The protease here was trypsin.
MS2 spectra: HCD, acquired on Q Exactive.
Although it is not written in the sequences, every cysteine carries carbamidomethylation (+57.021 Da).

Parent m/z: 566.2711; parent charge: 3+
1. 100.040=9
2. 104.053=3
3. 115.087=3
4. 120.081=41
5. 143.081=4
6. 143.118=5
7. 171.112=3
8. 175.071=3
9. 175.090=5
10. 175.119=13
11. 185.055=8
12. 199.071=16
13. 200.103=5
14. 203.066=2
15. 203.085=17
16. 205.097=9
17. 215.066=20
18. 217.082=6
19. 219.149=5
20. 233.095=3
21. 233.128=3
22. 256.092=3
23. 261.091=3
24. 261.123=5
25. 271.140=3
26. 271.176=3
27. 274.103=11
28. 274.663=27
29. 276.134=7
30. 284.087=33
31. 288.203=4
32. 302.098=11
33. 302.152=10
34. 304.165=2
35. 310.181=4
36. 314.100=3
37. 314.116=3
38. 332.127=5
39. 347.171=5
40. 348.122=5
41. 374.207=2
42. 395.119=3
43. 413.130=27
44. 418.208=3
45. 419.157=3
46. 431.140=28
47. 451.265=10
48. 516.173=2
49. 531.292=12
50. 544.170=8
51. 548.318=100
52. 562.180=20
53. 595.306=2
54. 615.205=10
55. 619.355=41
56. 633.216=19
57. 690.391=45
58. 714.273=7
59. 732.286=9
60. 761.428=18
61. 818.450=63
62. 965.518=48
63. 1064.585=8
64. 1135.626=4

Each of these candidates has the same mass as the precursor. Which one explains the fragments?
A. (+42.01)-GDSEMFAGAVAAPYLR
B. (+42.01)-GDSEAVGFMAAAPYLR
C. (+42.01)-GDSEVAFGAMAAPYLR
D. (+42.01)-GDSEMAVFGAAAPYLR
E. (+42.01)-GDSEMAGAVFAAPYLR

Pick D, (+42.01)-GDSEMAVFGAAAPYLR. Tally of matched b and y ions: 14 for A, 13 for B, 12 for C, 20 for D and 16 for E.

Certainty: firm
Ion assignments: 100.040 is b1; 104.053 is imm(M); 115.087 is int(AA-28); 120.081 is imm(F); 143.081 is int(AA); 143.118 is int(AV-28); 171.112 is int(AV); 175.071 is int(DS-28); 175.090 is int(MA-28); 175.119 is y1; 185.055 is int(DS-18); 199.071 is int(SE-18); 200.103 is int(GAA); 203.066 is int(DS); 203.085 is int(MA); 205.097 is int(FG); 215.066 is b2; 217.082 is int(SE); 233.095 is int(EM-28); 233.128 is int(PY-28); 261.091 is int(EM); 261.123 is int(PY); 271.140 is int(GAAA); 271.176 is y2-17; 274.103 is a3; 274.663 is y4^2; 276.134 is int(FGA); 284.087 is b3-18; 288.203 is y2; 302.098 is b3; 302.152 is int(MAV); 304.165 is int(VFG); 310.181 is y5^2; 314.116 is int(EMA-18); 332.127 is int(EMA); 347.171 is int(FGAA); 348.122 is int(SEM); 374.207 is int(PYL); 413.130 is b4-18; 419.157 is int(SEMA); 431.140 is b4; 451.265 is y3; 531.292 is y4-17; 544.170 is b5-18; 548.318 is y4; 562.180 is b5; 615.205 is b6-18; 619.355 is y5; 633.216 is b6; 690.391 is y6; 714.273 is b7-18; 732.286 is b7; 761.428 is y7; 818.450 is y8; 965.518 is y9; 1064.585 is y10; 1135.626 is y11